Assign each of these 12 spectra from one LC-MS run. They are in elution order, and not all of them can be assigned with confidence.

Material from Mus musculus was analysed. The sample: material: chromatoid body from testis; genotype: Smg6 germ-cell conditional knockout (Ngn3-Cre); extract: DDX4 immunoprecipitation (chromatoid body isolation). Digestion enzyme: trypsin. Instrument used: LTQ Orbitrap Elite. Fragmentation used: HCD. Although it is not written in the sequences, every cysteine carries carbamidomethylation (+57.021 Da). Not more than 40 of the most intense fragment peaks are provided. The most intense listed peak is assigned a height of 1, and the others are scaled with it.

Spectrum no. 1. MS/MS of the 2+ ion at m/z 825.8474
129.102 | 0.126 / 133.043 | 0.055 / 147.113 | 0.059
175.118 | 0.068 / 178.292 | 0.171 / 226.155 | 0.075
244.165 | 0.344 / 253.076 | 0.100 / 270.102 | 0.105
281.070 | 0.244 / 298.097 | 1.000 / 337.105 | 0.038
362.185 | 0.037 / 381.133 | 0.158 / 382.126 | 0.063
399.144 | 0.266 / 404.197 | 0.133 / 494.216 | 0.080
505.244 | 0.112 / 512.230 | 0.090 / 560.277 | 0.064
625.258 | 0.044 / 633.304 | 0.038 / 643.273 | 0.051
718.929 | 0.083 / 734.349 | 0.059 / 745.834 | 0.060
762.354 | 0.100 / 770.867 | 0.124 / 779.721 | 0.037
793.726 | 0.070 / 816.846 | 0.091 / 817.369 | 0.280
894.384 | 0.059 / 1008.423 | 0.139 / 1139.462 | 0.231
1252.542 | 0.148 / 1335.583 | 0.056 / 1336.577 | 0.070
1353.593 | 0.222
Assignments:
147.11  y1+ +K
244.17  y2+ +P
404.20  y3+ +C
505.24  y4+ +T
633.30  y5+ +Q
734.35  y6+ +T
894.38  y7+ +C
1008.42  y8+ +N
1139.46  y9+ +M
1252.54  y10+ +I
1353.59  y11+ +T
745.83  y12++ +H
298.10  b2+ +CH
399.14  b3+ +T
512.23  b4+ +I
643.27  b5+ +M
129.10  y1-H2O+
226.16  y2-H2O+
1335.58  y11-H2O+
1336.58  y11-NH3+
381.13  b3-H2O+
494.22  b4-H2O+
625.26  b5-H2O+
133.04  a1+
270.10  a2+
816.85  p-H2O++
Best candidate: CHTIMNCTQTCPK (99%)
Mods: only the fixed ones
Molecular formula: C64H107N21O22S4
Cleavages seen: 12 of 12
Organism: Mus musculus
Neutral mass: 1649.680 Da
Stretches of unproven order: none

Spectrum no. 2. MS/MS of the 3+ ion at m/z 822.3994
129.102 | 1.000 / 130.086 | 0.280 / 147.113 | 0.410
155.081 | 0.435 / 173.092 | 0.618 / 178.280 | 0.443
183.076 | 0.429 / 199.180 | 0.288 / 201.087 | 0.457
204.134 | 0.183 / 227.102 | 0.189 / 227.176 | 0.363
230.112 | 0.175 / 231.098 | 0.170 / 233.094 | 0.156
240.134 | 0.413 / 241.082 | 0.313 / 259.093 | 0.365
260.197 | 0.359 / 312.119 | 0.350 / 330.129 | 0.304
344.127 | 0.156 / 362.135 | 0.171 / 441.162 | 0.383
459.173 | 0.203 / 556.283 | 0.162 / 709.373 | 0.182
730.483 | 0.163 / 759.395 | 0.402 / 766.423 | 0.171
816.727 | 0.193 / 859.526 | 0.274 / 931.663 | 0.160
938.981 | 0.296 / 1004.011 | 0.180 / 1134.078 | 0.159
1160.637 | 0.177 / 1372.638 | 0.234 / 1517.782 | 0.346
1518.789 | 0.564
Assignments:
147.11  y1+ +K
260.20  y2+ +L
730.48  y6+
859.53  y7+ +E
1160.64  y10+ +TAE
1517.78  y13+ +PEM
759.40  y13++
1004.01  y17++
201.09  b2+ +EA
330.13  b3+ +E
459.17  b4+ +E
129.10  y1-H2O+
130.09  y1-NH3+
183.08  b2-H2O+
312.12  b3-H2O+
441.16  b4-H2O+
173.09  a2+
816.73  p-NH3+++
199.18  internal LL-CO
227.10  internal PE
227.18  internal LL
230.11  internal QT
231.10  internal TE
233.09  internal MT
241.08  internal EE-H2O
259.09  internal EE
344.13  internal EMT-H2O
362.14  internal EMT
1518.79  y13+ iso1
Best candidate: EAEEMTEKPEMTAEEKQTLLK (90%)
Mods: none
Molecular formula: C103H173N25O40S2
Cleavages seen: 9 of 20
Organism: Mus musculus
Neutral mass: 2464.176 Da
Stretches of unproven order: E1-A2, M5-K8, P9-M11, T12-E14, K16-L19

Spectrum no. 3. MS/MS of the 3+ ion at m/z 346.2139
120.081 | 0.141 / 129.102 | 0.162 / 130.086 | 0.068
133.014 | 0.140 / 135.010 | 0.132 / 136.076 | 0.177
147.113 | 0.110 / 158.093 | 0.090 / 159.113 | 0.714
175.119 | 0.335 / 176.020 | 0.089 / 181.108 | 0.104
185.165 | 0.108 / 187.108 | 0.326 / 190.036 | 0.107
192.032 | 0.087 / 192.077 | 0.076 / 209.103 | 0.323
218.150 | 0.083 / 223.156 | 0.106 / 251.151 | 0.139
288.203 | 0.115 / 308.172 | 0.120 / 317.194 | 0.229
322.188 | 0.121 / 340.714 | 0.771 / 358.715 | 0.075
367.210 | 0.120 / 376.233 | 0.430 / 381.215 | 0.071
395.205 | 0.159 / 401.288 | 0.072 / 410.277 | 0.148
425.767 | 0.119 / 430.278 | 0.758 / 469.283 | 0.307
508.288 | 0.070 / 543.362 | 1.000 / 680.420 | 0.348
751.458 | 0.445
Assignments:
175.12  y1+ +R
317.19  y3+ +AA
430.28  y4+ +L
543.36  y5+ +L
680.42  y6+ +H
340.71  y6++
751.46  y7+ +A
376.23  y7++
425.77  y8++ +V
469.28  y9++ +S
187.11  b2+ +VS
158.09  y1-NH3+
159.11  a2+
181.11  internal AH-CO
209.10  internal AH
223.16  internal HL-CO
251.15  internal HL
308.17  internal VAH
322.19  internal AHL
395.21  internal SVAH
Best candidate: VSVAHLLAAR (99%)
Mods: none
Molecular formula: C46H81N15O12
Cleavages seen: 8 of 9
Organism: Mus musculus
Neutral mass: 1035.620 Da
Stretches of unproven order: none

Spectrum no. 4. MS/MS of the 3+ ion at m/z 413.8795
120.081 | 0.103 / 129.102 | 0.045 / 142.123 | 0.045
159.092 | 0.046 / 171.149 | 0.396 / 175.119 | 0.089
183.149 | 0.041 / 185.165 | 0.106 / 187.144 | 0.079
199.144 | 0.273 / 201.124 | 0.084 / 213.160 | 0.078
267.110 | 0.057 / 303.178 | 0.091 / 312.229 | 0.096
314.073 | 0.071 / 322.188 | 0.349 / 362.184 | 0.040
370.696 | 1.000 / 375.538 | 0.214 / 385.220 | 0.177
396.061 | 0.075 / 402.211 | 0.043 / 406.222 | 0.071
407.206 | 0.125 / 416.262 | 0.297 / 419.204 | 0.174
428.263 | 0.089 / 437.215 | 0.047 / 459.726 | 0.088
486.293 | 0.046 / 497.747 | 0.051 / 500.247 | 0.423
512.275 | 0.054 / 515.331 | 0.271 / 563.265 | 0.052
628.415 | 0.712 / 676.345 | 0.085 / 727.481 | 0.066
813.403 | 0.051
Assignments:
175.12  y1+ +R
322.19  y2+ +F
437.22  y3+ +D
370.70  y5++ +FR
375.54  y8+++ +LRD
385.22  b3+ +DLR
500.25  b4+ +D
402.21  b6++ +FR
459.73  b7++ +D
419.20  y3-H2O+
362.18  y5-NH3++
497.75  y7-NH3++
201.12  a2+
120.08  imm. F
Best candidate: DLRDFRDFR (99%)
Mods: none
Molecular formula: C54H82N18O16
Cleavages seen: 6 of 8
Organism: Mus musculus
Neutral mass: 1238.617 Da
Stretches of unproven order: L2-R3, F5-R6
Probable co-eluting peptide: VVLVLAGR, 2+, precursor 413.78. Ions: b2+ 199.14, y3+ 303.18, b3+ 312.23, y4+ 416.26, y5+ 515.33, y6+ 628.42, y7+ 727.48

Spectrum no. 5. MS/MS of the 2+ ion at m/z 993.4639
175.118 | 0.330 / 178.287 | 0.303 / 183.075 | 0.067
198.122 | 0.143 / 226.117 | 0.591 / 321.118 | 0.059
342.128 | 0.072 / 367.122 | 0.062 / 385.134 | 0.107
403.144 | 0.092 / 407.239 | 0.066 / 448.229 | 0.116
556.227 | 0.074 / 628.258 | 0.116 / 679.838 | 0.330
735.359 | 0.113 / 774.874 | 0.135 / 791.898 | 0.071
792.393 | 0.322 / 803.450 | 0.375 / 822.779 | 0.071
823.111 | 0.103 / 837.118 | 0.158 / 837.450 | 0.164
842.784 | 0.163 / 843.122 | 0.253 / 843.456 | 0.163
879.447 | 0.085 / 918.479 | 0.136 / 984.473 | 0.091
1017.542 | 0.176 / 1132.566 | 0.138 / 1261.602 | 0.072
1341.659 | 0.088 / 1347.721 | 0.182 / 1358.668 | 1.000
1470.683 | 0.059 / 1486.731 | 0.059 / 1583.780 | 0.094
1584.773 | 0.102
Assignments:
175.12  y1+ +R
448.23  y3+ +SW
803.45  y7+
918.48  y8+ +D
1017.54  y9+ +V
1132.57  y10+ +D
1261.60  y11+ +E
1358.67  y12+ +P
679.84  y12++
1486.73  y13+ +Q
1583.78  y14+ +P
792.39  y14++
403.14  b4+
628.26  b6+ +PQ
1341.66  y12-NH3+
735.36  y13-NH3++
183.08  b2-H2O+
385.13  b4-H2O+
198.12  internal PQ-CO
226.12  internal PQ
342.13  internal PED
556.23  internal PEDVD
1584.77  y14+ iso1
Best candidate: EASDPQPEDVDGGLKSWR (99%)
Mods: none
Molecular formula: C84H128N24O32
Cleavages seen: 10 of 17
Organism: Mus musculus
Neutral mass: 1984.913 Da
Stretches of unproven order: E1-D4, G12-K15, S16-W17

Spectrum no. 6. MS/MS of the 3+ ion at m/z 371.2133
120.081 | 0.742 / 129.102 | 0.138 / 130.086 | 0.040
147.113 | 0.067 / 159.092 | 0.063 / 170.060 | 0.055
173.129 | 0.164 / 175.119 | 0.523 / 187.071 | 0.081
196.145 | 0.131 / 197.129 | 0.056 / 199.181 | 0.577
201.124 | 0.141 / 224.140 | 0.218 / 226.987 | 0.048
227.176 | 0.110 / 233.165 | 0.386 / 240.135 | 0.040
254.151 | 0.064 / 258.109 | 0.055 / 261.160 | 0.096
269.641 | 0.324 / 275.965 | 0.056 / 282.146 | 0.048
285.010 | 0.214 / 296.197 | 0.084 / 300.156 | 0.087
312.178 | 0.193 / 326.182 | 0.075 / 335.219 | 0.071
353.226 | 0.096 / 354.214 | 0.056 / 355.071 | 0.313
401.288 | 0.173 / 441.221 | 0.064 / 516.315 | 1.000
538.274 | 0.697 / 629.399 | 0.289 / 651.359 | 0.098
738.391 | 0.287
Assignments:
175.12  y1+ +R
312.18  y2+ +H
441.22  y3+ +E
538.27  y4+ +P
269.64  y4++
651.36  y5+ +L
326.18  y5++
738.39  y6+ +S
261.16  b2+ +FL
233.17  a2+
173.13  internal LS-CO
199.18  internal LL-CO
201.12  internal LS
227.18  internal LL
120.08  imm. F
Best candidate: FLLSLPEHR (99%)
Mods: none
Molecular formula: C52H82N14O13
Cleavages seen: 7 of 8
Organism: Mus musculus
Neutral mass: 1110.618 Da
Stretches of unproven order: F1-L2

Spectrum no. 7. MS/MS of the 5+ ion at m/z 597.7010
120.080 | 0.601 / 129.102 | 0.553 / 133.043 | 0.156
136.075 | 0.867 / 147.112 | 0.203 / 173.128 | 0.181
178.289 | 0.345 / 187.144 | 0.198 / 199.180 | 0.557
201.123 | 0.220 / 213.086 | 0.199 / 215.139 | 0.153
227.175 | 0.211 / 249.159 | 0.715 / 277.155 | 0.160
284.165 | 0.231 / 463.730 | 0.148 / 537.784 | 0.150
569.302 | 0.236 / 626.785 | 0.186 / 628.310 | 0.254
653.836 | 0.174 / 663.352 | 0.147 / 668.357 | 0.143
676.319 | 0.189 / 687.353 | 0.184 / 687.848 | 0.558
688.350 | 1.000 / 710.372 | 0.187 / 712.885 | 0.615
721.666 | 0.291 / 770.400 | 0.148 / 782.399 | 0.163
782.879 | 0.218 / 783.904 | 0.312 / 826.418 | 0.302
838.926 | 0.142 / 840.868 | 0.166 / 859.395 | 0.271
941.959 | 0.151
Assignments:
147.11  y1+ +K
569.30  y5+
712.89  y13++
770.40  y14++ +D
941.96  y17++ +PDM
628.31  y17+++
277.16  b2+ +YI
826.42  b8+
129.10  y1-H2O+
249.16  a2+
120.08  imm. F
136.08  imm. Y
Best candidate: YIANLGHGLYPDMDPERVGAFVDAVHK (90%)
Mods: none
Molecular formula: C135H202N36O39S
Cleavages seen: 7 of 26
Organism: Mus musculus
Neutral mass: 2983.469 Da
Stretches of unproven order: Y1-I2, A3-G8, L9-Y10, P11-M13, P15-V22, D23-H26

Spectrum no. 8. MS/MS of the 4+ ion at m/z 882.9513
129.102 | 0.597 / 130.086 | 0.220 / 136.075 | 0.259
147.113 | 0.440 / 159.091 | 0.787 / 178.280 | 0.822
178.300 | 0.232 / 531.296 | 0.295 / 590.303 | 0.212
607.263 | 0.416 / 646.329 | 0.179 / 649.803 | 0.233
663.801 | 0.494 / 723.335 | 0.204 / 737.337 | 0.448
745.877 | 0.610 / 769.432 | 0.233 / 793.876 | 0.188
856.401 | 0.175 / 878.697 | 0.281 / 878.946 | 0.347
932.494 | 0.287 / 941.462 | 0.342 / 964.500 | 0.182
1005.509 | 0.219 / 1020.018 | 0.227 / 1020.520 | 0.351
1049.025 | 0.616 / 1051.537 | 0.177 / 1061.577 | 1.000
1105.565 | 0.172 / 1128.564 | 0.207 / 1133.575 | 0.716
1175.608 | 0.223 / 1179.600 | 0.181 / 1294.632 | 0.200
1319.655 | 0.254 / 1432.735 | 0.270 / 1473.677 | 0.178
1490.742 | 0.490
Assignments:
147.11  y1+ +K
1051.54  y8+
1179.60  y9+ +Q
590.30  y9++
1294.63  y10+ +D
1490.74  y12+ +PV
745.88  y12++
941.46  y15++ +DYI
1005.51  y16++ +K
1049.03  y17++ +S
1105.57  y18++ +L
769.43  b7+
932.49  b8+ +Y
1133.58  b10+ +SN
1319.66  b11+ +W
1432.74  b12+ +L
1020.02  b17++
1175.61  b20++ +PVD
129.10  y1-H2O+
130.09  y1-NH3+
878.70  p-NH3++++
136.08  imm. Y
159.09  imm. W
878.95  p-NH3++++ iso1
1020.52  b17++ iso1
Best candidate: AMSRPILYSNWLSKDYIPVDQEELRDYVK (90%)
Mods: none
Molecular formula: C160H246N40O48S
Cleavages seen: 12 of 28
Organism: Mus musculus
Neutral mass: 3527.776 Da
Stretches of unproven order: A1-L7, S9-N10, D15-I17, P18-V19, E22-V28

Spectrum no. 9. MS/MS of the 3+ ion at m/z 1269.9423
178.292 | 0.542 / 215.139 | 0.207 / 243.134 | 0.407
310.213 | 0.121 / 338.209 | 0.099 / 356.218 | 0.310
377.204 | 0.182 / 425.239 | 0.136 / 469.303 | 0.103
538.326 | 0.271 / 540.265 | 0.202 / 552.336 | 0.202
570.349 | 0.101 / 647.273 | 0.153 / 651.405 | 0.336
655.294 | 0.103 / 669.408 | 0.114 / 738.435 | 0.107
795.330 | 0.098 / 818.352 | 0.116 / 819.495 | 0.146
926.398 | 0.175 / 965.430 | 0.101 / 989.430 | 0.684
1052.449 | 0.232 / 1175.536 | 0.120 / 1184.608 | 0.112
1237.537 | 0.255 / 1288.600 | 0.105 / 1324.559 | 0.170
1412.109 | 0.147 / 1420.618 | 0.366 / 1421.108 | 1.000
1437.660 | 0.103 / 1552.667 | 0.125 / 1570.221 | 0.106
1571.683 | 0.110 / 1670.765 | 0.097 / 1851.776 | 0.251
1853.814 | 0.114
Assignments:
377.20  y3+ +TEK
540.27  y4+ +Y
655.29  y5+ +D
818.35  y6+ +Y
965.43  y7+ +F
1052.45  y8+ +S
1237.54  y10+ +GQ
1437.66  y12+ +SL
1552.67  y13+ +D
1851.78  y16+ +PSD
926.40  y16++
1420.62  y25++
1570.22  y28++ +LSV
243.13  b2+ +EL
356.22  b3+ +I
469.30  b4+ +L
570.35  b5+ +T
669.41  b6+ +V
1412.11  y25-NH3++
338.21  b3-H2O+
552.34  b5-H2O+
651.41  b6-H2O+
215.14  a2+
1421.11  y25++ iso1
Best candidate: ELILTVLSVPPHEADNLDPSDDSLGQSFYDYTEK (90%)
Mods: none
Molecular formula: C169H255N39O61
Cleavages seen: 16 of 33
Organism: Mus musculus
Neutral mass: 3806.805 Da
Stretches of unproven order: E1-L2, L7-V9, P10-D18, P19-D21, S23-L24, G25-Q26, T32-K34

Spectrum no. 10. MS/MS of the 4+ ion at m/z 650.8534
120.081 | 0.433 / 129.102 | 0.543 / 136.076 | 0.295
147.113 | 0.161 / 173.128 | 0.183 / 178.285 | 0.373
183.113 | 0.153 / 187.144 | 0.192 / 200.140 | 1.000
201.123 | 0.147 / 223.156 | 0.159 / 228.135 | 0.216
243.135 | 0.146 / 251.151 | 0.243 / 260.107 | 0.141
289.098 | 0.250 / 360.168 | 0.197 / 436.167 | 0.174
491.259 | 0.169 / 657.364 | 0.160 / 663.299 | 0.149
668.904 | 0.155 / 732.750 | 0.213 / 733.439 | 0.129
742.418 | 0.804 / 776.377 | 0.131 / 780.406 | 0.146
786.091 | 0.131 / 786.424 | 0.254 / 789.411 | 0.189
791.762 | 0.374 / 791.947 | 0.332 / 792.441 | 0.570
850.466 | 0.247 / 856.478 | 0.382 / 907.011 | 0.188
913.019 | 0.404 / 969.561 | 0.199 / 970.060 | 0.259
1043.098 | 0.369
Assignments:
360.17  y3+ +HGF
657.36  y11++
742.42  y13++ +GI
791.95  y14++ +V
856.48  y15++ +E
913.02  y16++ +L
969.56  y17++ +L
1043.10  y18++ +F
791.76  y20+++ +CQ
228.14  b2+ +NI
663.30  b5+ +CQF
776.38  b6+ +L
200.14  a2+
243.14  internal LE
289.10  internal CQ
436.17  internal CQF
120.08  imm. F
970.06  y17++ iso1
Best candidate: NICQFLLEVGIVKEEQLKVHGF (90%)
Mods: only the fixed ones
Molecular formula: C119H190N30O33S
Cleavages seen: 9 of 21
Organism: Mus musculus
Neutral mass: 2599.384 Da
Stretches of unproven order: N1-I2, C3-Q4, G10-I11, V12-V19, H20-F22

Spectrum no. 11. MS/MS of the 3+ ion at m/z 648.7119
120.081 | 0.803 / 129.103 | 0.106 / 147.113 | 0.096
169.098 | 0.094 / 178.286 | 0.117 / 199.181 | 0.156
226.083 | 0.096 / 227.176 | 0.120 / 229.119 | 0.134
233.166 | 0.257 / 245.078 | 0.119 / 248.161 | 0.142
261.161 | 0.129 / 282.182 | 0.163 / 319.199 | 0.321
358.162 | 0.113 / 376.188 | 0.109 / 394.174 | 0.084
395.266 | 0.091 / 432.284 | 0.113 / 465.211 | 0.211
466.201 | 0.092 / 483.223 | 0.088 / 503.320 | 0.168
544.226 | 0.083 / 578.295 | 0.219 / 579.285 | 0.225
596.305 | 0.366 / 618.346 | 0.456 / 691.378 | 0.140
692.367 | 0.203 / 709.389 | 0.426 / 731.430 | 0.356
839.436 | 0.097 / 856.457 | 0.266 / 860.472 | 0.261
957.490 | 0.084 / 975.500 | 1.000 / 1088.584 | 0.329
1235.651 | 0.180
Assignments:
147.11  y1+ +K
227.18  b2+ +II
129.10  y1-H2O+
199.18  a2+
120.08  imm. F
Best candidate: IIVVSNPVDILTFVTWK (60%) / something else (40%)
Neutral mass: 1943.114 Da

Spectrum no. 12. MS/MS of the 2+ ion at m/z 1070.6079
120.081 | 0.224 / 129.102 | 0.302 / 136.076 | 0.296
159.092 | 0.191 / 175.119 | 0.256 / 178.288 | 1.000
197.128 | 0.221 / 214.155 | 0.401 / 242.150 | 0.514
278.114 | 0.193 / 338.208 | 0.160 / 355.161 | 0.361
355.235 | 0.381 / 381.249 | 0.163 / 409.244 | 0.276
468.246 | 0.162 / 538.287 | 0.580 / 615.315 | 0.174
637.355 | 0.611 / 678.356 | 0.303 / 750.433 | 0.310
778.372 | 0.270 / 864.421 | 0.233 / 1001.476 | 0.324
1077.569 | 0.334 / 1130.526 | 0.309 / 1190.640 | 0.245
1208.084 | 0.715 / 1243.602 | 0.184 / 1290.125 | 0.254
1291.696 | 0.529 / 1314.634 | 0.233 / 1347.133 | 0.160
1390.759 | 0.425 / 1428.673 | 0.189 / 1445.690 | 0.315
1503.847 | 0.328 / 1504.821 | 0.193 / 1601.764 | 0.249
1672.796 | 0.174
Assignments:
1077.57  y10+
1190.64  y11+ +L
1291.70  y12+ +T
1390.76  y13+ +V
1503.85  y14+ +I
409.24  b4+
538.29  b5+ +E
637.36  b6+ +V
750.43  b7+ +I
129.10  y1-H2O+
1504.82  b15-H2O+
197.13  a2+
381.25  a4+
Best candidate: [Gln->pyro-Glu]-QLALEVIVTLSETAAAMLRK (90%)
Mods: cyclisation to pyroglutamate on the N-terminus
Molecular formula: C95H166N24O29S
Cleavages seen: 7 of 19
Organism: Mus musculus
Neutral mass: 2139.201 Da
Stretches of unproven order: Q1-L4, S11-K20